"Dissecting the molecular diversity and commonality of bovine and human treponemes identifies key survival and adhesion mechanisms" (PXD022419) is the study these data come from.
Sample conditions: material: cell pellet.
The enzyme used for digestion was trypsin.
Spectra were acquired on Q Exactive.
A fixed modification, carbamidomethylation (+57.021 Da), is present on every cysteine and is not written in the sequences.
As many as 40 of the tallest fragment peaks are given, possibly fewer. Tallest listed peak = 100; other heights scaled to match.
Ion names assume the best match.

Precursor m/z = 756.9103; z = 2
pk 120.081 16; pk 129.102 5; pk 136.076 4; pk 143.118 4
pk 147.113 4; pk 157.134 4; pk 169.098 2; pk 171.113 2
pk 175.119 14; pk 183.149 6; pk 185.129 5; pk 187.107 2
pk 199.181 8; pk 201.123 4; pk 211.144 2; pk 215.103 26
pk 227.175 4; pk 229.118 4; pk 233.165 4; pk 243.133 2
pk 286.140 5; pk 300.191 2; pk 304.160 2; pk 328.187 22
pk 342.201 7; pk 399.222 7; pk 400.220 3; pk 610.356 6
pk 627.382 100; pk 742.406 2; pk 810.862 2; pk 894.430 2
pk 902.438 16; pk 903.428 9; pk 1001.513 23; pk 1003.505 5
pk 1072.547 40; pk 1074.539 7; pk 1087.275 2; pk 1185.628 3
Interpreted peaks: 175.12 (y1 +R), 304.16 (y2 +E), 627.38 (y5 +PIL), 742.41 (y6 +D), 902.44 (y7 +C), 1001.51 (y8 +V), 1072.55 (y9 +A), 1185.63 (y10 +I), 215.10 (b2 +VD), 328.19 (b3 +L), 400.22 (y3-NH3), 610.36 (y5-NH3), 187.11 (a2), 300.19 (a3), 143.12 (internal AV-CO), 157.13 (internal IA-CO), 171.11 (internal AV), 183.15 (internal PI-CO), 185.13 (internal IA), 199.18 (internal LI-CO), 201.12 (internal DL-CO), 211.14 (internal PI), 227.18 (internal LI), 229.12 (internal DL), 243.13 (internal LE), 342.20 (internal DLI)
Top candidate: VDLIAVCDPILER - 99%
Elemental formula: C66H113N17O21S; Calculated monoisotopic mass: 1511.8018 Da; Matched intensity: 81%; Cleavages seen: 9 of 12; Protein match: Gfo/Idh/MocA family oxidoreductase (FUT82_08630, A0A0B7GSE8); Measured neutral mass: 1511.806 Da; Order not shown by the fragments: V1-D2, P9-L11